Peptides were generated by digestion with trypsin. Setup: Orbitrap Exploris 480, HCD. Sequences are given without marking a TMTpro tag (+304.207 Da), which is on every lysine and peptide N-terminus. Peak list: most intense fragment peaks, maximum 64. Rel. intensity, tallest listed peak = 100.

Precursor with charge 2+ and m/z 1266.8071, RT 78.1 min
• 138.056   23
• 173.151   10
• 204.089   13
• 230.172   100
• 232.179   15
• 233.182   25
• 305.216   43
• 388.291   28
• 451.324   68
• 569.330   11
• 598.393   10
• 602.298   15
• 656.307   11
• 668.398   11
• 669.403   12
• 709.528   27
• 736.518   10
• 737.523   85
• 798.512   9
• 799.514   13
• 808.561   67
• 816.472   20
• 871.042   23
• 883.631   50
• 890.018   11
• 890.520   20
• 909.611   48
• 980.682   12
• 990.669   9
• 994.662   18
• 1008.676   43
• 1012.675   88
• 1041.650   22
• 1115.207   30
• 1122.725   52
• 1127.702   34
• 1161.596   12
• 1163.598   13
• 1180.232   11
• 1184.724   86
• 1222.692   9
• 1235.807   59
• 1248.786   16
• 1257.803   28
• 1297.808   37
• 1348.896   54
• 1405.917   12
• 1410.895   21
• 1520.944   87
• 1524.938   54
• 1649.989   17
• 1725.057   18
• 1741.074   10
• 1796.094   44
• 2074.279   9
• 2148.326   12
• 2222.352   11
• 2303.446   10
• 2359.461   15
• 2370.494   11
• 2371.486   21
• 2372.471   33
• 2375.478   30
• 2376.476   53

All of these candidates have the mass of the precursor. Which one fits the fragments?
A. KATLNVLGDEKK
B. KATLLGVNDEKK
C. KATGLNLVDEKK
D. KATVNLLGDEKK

D, KATVNLLGDEKK. Ion types: b and y; matched: 17 for A, 13 for B, 13 for C and 21 for D.

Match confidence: confident, 99%
Peak identities: y1 at 451.324, y2 at 883.631, y3 at 1012.675, y4 at 1127.702, y5 at 1184.724, y6 at 1297.808, y7 at 1410.895, y8 at 1524.938, y10 at 1725.057, y11 at 1796.094, b1 at 737.523, b2 at 808.561, b3 at 909.611, b4 at 1008.676, b5 at 1122.725, b6 at 1235.807, b7 at 1348.896, b8 at 1405.917, b9 at 1520.944, b10 at 1649.989, b11(2+) at 1041.650, y3-H2O at 994.662, b4-H2O at 990.669, a1 at 709.528, a4 at 980.682, precursor-H2O(2+) at 1257.803, tag ion at 305.216